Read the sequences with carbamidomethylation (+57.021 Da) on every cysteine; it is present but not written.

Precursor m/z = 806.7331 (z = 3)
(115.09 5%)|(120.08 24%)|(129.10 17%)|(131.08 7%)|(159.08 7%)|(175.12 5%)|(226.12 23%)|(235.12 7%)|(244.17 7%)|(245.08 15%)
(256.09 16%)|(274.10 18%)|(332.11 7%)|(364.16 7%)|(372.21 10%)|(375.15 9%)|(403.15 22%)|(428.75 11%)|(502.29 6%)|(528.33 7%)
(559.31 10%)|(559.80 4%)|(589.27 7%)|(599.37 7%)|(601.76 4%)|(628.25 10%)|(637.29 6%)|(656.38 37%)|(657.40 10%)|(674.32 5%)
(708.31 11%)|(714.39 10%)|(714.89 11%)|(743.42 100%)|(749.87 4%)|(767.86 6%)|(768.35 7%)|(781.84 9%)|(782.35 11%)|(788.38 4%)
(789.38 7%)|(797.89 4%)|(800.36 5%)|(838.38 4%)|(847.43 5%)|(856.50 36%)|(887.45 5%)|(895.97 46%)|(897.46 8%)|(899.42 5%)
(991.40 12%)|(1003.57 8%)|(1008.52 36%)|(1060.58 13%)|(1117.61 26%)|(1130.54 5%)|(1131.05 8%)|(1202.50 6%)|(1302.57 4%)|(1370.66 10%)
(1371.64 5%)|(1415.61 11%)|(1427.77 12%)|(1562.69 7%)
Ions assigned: {"120.08": "F immonium", "129.10": "y1-H2O", "131.08": "a2", "159.08": "b2", "226.12": "internal-PQ", "235.12": "internal-PH", "244.17": "y2", "245.08": "internal-DE", "256.09": "b3-H2O", "274.10": "b3", "332.11": "internal-SDE", "364.16": "internal-PHE", "372.21": "y7²⁺", "375.15": "a4", "403.15": "b4", "428.75": "y8²⁺", "502.29": "y9²⁺", "528.33": "y4", "559.31": "y11²⁺", "589.27": "internal-PQPHE", "599.37": "y5", "601.76": "b11²⁺", "628.25": "b6", "656.38": "y6", "674.32": "internal-PHEPNV", "708.31": "b14²⁺", "714.39": "y14²⁺", "714.89": "y14²⁺ M+1", "743.42": "y7", "781.84": "b15²⁺", "782.35": "b15²⁺ M+1", "838.38": "b16²⁺", "847.43": "y16²⁺", "856.50": "y8", "887.45": "y17-NH3²⁺", "895.97": "y17²⁺", "991.40": "b9", "1003.57": "y9", "1008.52": "y19²⁺", "1060.58": "y10", "1117.61": "y11", "1130.54": "y21²⁺", "1131.05": "y21²⁺ M+1", "1202.50": "b11", "1415.61": "b14", "1427.77": "y14", "1562.69": "b15"}
Ranked matches:
* ASDEPQPHEPNVGGFLSGAQRPK (confident, 99%)
Modified residues: none; Elemental formula: C104H160N32O35; Theoretical neutral mass: 2417.1724 Da; Error: +2.1 ppm; Explained intensity: 87%; Observed mass: 2417.177 Da

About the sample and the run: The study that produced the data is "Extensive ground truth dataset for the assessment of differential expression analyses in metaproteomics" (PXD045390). The peptides result from digestion with trypsin. Data were collected with HCD fragmentation on Orbitrap Exploris 480.